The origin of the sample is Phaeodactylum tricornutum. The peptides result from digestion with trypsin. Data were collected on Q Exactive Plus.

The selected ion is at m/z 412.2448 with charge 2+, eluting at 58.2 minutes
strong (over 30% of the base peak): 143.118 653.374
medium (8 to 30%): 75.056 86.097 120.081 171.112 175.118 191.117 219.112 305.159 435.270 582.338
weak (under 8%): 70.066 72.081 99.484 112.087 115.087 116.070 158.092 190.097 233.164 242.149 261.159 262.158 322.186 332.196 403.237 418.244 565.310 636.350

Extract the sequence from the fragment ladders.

The precursor at m/z 412.2448 with charge 2+ has a neutral mass of 822.475 Da.

y ions, from the C-terminus, starting at water plus a proton (19.018):
y1 175.118: +156.100 = R
y2 322.186: +147.068 = F
y3 435.270: +113.084 = L/I
y4 582.338: +147.068 = F
y5 653.374: +71.036 = A
Step from the last y ion to MH+: 170.11 = perhaps A + V, or G + L/I (order unknown)

The b series is read from the N-terminus and starts from a proton (1.007):
b2 171.112: +170.105 = perhaps A + V, or G + L/I (order unknown)
b3 242.149: +71.037 = A

These steps get as far as <170.105>AFLFR, leaving the gaps open. L = Leu or Ile.

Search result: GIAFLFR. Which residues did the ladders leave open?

170.105 Da is GI, whose residues add up to 170.106.
Calculated mass 822.475 Da; observed 822.475 Da.

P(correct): 99%
Annotated peaks:
- 86.097: Imm-L/I
- 112.087: Imm-R-NH3
- 120.081: Imm-F
- 143.118: a2
- 158.092: y1-NH3
- 171.112: b2
- 175.118: y1
- 191.117: int AF-CO
- 219.112: int AF
- 233.164: int FL-CO
- 242.149: b3
- 261.159: int FL
- 305.159: y2-NH3
- 322.186: y2
- 332.196: int IAF
- 403.237: parent-H2O(2+)
- 418.244: y3-NH3
- 435.270: y3
- 565.310: y4-NH3
- 582.338: y4
- 636.350: y5-NH3
- 653.374: y5